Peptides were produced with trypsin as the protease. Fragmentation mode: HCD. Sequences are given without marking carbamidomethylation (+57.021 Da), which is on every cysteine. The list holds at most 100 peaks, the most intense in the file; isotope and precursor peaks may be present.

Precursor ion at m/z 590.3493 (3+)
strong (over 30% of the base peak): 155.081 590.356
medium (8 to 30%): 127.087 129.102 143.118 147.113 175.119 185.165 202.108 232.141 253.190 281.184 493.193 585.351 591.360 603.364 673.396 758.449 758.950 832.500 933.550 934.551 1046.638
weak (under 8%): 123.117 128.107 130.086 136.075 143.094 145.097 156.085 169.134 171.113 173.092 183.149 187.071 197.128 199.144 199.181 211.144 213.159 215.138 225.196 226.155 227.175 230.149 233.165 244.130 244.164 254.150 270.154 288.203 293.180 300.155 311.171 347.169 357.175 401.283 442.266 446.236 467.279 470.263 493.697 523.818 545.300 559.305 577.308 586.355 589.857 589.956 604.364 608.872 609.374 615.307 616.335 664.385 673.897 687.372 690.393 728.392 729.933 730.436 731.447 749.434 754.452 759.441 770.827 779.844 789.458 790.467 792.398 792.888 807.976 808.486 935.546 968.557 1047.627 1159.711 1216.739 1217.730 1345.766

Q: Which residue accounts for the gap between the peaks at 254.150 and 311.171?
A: Between the peaks lies a gap of 57.021, matching glycine (G), for which the residue mass is 57.021.

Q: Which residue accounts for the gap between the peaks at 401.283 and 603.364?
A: The difference is 202.081, which corresponds to tryptophan (W) with oxidation, residue mass 202.074.

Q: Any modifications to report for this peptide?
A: Yes, namely oxidation on W13.

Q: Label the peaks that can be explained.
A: a2 at 127.087 | internal-GL-CO at 143.118 | b2 at 155.081 | b2 isotope at 156.085 | internal-PV-CO at 169.134 | internal-GL at 171.113 | y1 at 175.119 | internal-EG at 187.071 | internal-PV at 197.128 | internal-LL-CO at 199.181 | internal-LT at 215.138 | a3 at 226.155 | internal-LL at 227.175 | internal-TK at 230.149 | b3 at 254.150 | y2 at 288.203 | internal-GLE at 300.155 | b4 at 311.171 | internal-GLEG at 357.175 | y3 at 401.283 | y7^2+ at 467.279 | y8^2+ at 523.818 | y4-H2O at 585.351 | y4-H2O isotope at 586.355 | y4 at 603.364 | y4 isotope at 604.364 | y10^2+ at 608.872 | y10^2+ isotope at 609.374 | y11-H2O^2+ at 664.385 | y11^2+ at 673.396 | y11^2+ isotope at 673.897 | y12^2+ at 729.933 | y12^2+ isotope at 730.436 | y5 at 731.447 | y13-H2O^2+ at 749.434 | y13^2+ at 758.449 | y13^2+ isotope at 758.950 | b15-NH3^2+ at 789.458 | y14^2+ at 807.976 | y6 at 832.500 | y7 at 933.550 | y7 isotope at 934.551 | y7 2nd isotope at 935.546 | y8 at 1046.638 | y9 at 1159.711 | y10 at 1216.739 | y11 at 1345.766

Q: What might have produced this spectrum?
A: GPVGLEGLLTTKW(+15.99)LLR (very likely)

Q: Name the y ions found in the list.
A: y1, y2, y3, y4, y5, y6, y7, y8, y9, y10, y11, y12, y13 and y14.

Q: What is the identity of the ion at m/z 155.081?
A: m/z 155.081 is labelled b2, which refers to the first 2 residues (GP), charge 1+.

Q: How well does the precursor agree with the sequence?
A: By calculation the m/z is 590.3488, which means an error of +0.8 ppm.

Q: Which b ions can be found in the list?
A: b2, b3 and b4.